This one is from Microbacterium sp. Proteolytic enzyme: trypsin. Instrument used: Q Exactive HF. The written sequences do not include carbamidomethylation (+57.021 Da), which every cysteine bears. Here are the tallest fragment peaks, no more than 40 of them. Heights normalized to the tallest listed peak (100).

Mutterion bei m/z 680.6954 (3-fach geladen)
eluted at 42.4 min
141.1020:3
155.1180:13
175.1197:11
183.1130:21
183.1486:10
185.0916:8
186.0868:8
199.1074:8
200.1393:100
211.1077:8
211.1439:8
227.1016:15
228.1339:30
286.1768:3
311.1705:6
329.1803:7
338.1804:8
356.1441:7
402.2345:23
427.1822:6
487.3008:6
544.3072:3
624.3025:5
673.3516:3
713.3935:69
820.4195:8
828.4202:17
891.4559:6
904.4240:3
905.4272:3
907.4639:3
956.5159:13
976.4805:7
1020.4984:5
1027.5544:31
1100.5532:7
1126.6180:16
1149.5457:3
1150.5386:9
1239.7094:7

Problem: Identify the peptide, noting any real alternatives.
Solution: NLTTGEGGALVAKDPELAQR, 99%

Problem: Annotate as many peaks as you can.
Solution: 175.12 -> y1, 186.09 -> int. GGA, 199.11 -> int. PE-CO, 200.14 -> a2, 211.11 -> b2-NH3, 227.10 -> int. PE, 228.13 -> b2, 311.17 -> b3-H2O, 329.18 -> b3, 487.30 -> y4, 713.39 -> y6, 828.42 -> y7, 956.52 -> y8, 1027.55 -> y9, 1126.62 -> y10, 1239.71 -> y11

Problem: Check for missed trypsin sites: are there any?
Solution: The chain stayed uncut after K13, which makes 1.

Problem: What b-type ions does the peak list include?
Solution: b2 and b3.